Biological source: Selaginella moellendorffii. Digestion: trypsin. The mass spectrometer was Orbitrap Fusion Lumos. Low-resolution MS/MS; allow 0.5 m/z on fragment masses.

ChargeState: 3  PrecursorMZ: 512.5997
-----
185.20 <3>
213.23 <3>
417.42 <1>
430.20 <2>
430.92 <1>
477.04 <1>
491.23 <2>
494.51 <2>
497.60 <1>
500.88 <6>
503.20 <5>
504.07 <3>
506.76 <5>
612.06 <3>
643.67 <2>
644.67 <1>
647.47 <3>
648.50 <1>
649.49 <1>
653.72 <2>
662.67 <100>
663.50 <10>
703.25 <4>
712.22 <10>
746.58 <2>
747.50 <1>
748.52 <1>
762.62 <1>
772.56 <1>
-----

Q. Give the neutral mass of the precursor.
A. That works out to 1534.777 Da: (m/z − 1.00728) × 3.

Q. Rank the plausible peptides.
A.
  IVTNQFSVTDHFK 0.99

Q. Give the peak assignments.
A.
mz,ion
185.20,a2
213.23,b2
491.23,y8^2
506.76,precursor-H2O^3
612.06,y10^2
647.47,y5
648.50,y5 iso1
662.67,y11^2
712.22,y12^2

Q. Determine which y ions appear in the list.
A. y5, y8, y10, y11 and y12.